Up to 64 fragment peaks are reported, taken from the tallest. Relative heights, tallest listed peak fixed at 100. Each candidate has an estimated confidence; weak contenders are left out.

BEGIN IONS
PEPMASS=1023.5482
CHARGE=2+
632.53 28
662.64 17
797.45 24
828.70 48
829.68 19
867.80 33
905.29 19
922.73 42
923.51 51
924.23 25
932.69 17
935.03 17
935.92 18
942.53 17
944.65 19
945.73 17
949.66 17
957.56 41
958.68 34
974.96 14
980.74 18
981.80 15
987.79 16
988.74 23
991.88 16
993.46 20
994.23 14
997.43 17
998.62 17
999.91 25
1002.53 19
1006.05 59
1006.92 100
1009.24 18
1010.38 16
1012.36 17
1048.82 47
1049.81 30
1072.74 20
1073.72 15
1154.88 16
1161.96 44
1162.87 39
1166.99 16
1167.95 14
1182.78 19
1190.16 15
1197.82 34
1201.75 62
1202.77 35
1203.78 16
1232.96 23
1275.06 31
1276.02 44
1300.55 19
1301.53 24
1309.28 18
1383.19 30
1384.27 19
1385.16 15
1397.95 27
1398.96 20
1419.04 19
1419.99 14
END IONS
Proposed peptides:
1) VSIDNGGEIITDAVLFAVGR | 0.60
2) another sequence or form | 0.40
Precursor neutral mass: 2045.082 Da
Interpreted peaks:
662.64: y6
1048.82: y10
1161.96: y11
1275.06: y12
998.62: b10
980.74: b10-H2O
1049.81: y10 isotope
1162.87: y11 isotope

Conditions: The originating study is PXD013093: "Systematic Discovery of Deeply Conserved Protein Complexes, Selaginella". Sample organism: Selaginella moellendorffii. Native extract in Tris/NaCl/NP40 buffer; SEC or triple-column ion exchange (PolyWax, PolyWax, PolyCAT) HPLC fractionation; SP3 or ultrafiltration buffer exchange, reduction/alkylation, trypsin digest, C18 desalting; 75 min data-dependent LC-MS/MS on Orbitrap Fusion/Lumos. Recorded for this sample: run type: fraction series; material: green tissue; extract: native protein extract, size exclusion chromatography; fraction: SEC fraction 26. Digest: trypsin. Mass spectrometer: Orbitrap Fusion Lumos. Low-resolution MS/MS; allow 0.5 m/z on fragment masses.